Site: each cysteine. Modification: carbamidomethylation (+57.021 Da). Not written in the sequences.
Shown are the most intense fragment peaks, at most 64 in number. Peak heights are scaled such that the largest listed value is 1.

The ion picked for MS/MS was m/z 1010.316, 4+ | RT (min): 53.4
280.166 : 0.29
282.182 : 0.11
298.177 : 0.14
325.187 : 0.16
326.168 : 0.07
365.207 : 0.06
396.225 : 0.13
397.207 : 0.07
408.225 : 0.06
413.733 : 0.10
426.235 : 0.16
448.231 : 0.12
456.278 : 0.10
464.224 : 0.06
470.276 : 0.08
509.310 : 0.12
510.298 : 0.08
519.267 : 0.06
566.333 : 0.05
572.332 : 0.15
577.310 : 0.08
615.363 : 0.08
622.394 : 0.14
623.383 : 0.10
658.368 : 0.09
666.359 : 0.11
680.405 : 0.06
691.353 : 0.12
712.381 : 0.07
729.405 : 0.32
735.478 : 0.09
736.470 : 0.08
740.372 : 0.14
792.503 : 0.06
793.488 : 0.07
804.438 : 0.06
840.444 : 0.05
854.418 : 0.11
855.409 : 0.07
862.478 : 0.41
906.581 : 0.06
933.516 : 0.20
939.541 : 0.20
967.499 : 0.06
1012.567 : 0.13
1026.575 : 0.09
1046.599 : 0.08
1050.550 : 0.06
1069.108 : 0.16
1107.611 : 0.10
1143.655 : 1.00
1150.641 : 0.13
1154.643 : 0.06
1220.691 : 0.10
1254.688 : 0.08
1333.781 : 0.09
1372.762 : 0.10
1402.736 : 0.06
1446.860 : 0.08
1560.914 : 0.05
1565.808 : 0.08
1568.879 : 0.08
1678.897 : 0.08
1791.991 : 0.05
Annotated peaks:
666.359  y_6
862.478  y_8
933.516  y_9
1046.599  y_10
1143.655  y_11
572.332  y_11^2
1372.762  y_13
1568.879  y_15
1154.643  y_21^2
680.405  b_7
793.488  b_8
906.581  b_9
1254.688  y_12-NH3
280.166  int. PVT-H2O
282.182  int. PLA
298.177  int. PVT
325.187  int. LNP
397.207  int. PVQ[+0.9840]A
426.235  int. LNPT
448.231  int. PVHN
464.224  int. PTHQ
577.310  int. PTHQI
615.363  int. PLAPVH
623.383  int. PVQ[+0.9840]ALL
658.368  int. PVHNPI
740.372  int. PTHQIY
Hits: {"AVPVQ[+0.9840]ALLLNQELLLNPTHQIYPVTQPLAPVHNPISV": 0.25, "AVPVQALLLN[+0.9840]QELLLNPTHQIYPVTQPLAPVHNPISV": 0.25, "AVPVQALLLNQELLLN[+0.9840]PTHQIYPVTQPLAPVHNPISV": 0.20, "AVPVQALLLNQ[+0.9840]ELLLNPTHQIYPVTQPLAPVHNPISV": 0.15}
Organism: Homo sapiens
Observed mass: 4037.235 Da

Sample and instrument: Taxonomy: Homo sapiens. The sample: material: breast milk. Acquired with HCD fragmentation.